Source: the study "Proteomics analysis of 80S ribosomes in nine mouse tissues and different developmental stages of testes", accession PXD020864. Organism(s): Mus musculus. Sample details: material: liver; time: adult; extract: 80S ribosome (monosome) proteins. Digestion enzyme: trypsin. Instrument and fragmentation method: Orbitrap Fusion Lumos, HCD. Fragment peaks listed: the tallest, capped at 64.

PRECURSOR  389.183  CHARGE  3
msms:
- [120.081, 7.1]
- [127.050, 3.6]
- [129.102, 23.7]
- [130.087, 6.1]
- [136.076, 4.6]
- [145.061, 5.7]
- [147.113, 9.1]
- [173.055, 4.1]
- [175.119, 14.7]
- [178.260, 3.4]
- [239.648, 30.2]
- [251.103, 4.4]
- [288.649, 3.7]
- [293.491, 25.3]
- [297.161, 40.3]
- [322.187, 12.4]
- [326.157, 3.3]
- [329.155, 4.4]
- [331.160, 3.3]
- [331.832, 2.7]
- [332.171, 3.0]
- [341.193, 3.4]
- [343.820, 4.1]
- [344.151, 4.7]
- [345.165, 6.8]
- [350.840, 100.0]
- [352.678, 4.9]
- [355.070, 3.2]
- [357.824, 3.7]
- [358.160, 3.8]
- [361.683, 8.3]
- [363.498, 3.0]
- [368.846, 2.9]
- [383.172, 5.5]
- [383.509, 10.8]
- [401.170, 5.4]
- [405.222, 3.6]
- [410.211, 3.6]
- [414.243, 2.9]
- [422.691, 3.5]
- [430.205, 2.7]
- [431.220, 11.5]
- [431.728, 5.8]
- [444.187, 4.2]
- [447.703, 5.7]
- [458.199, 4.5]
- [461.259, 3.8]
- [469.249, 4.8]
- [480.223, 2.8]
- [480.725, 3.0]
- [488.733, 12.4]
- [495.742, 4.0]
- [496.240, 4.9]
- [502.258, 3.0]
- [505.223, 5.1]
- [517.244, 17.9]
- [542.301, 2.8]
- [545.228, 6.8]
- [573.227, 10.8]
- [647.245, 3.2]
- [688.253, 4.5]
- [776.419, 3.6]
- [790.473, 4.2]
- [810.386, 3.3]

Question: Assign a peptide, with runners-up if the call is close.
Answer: DGDREDRFR (99%)

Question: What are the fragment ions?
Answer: 120.081 F immonium; 145.061 a2; 173.055 b2; 175.119 y1; 239.648 y3++; 288.649 y4-NH3++; 293.491 y6+++; 297.161 y4++; 322.187 y2; 329.155 int(GDR); 331.832 y7+++; 350.840 y8+++; 352.678 y5-H2O++; 361.683 y5++; 383.509 p-NH3+++; 431.220 y6-NH3++; 444.187 b4; 458.199 int(GDRE); 461.259 y3-NH3; 488.733 y7-NH3++; 517.244 y8-NH3++; 545.228 a5; 573.227 b5; 688.253 b6